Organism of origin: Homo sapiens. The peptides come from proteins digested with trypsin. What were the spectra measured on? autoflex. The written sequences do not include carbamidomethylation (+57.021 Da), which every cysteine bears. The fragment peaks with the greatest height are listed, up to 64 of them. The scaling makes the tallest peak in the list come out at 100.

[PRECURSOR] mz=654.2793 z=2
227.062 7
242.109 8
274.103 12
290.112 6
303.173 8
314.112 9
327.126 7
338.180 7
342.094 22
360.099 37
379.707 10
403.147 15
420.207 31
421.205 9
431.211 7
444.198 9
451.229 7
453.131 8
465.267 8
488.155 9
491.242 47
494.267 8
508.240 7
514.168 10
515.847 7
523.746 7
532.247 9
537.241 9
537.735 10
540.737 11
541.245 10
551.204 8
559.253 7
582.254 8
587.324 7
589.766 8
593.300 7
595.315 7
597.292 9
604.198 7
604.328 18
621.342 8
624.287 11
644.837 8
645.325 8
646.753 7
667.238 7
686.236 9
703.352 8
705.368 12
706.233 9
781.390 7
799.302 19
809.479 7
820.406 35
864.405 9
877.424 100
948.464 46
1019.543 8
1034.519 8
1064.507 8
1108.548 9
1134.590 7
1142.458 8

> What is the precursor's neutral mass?
1306.544 Da, from (m/z − 1.00728) × 2.

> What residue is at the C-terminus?
K (lysine).

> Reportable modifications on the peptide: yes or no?
Yes, it carries acetylation on the N-terminus.

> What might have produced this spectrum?
(+42.01)-SDDAGDTLATGDK
Probability correct: 0.99

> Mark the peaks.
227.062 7 b2-H2O+
242.109 8 none
274.103 12 internal-GDT
290.112 6 none
303.173 8 none
314.112 9 none
327.126 7 none
338.180 7 none
342.094 22 b3-H2O+
360.099 37 b3+
379.707 10 none
403.147 15 none
420.207 31 y4+
421.205 9 none
431.211 7 none
444.198 9 none
451.229 7 none
453.131 8 none
465.267 8 none
488.155 9 b5+
491.242 47 y5+
494.267 8 none
508.240 7 none
514.168 10 none
515.847 7 none
523.746 7 y11-NH3++
532.247 9 y11++
537.241 9 none
537.735 10 none
540.737 11 none
541.245 10 none
551.204 8 none
559.253 7 none
582.254 8 none
587.324 7 none
589.766 8 y12++
593.300 7 none
595.315 7 none
597.292 9 none
604.198 7 none
604.328 18 y6+
621.342 8 none
624.287 11 none
644.837 8 none
645.325 8 none
646.753 7 none
667.238 7 none
686.236 9 b7-H2O+
703.352 8 none
705.368 12 y7+
706.233 9 none
781.390 7 none
799.302 19 b8-H2O+
809.479 7 none
820.406 35 y8+
864.405 9 none
877.424 100 y9+
948.464 46 y10+
1019.543 8 none
1034.519 8 none
1064.507 8 none
1108.548 9 none
1134.590 7 none
1142.458 8 none